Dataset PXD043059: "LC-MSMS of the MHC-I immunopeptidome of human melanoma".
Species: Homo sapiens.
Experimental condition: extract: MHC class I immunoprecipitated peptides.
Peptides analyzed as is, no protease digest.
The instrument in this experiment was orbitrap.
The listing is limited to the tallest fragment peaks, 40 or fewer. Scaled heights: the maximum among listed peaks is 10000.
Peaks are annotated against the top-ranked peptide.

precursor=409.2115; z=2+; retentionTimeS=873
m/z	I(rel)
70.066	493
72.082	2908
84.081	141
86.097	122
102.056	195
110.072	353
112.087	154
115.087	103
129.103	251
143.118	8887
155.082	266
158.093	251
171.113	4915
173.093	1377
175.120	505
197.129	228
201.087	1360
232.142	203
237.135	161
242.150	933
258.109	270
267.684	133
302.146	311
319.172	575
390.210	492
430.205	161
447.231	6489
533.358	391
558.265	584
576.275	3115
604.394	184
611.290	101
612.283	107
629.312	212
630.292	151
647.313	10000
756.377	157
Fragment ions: 175.120 is y1 +R, 232.142 is y2 +G, 319.172 is y3 +S, 390.210 is y4 +A, 447.231 is y5 +G, 576.275 is y6 +E, 647.313 is y7 +A, 171.113 is b2 +AV, 242.150 is b3 +A, 158.093 is y1-17, 302.146 is y3-17, 430.205 is y5-17, 558.265 is y6-18, 143.118 is a2, 173.093 is internal-AE-28, 201.087 is internal-AE, 258.109 is internal-AEG, 72.082 is Imm-V, 102.056 is Imm-E, 112.087 is Imm-R-17
Proposed sequence: AVAEGASGR (confidence 99%)
Modifications: none | Formula: C32H56N12O13 | Precursor mass error: -0.7 ppm | Matched intensity: 92% | Bond coverage: 7 of 8 | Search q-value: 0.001 | Source protein: G patch domain and ankyrin repeat-containing protein 1 (GPANK1, O95872) | Protein positions: 83-91 | Organism: Homo sapiens | Stretches of unproven order: A1-V2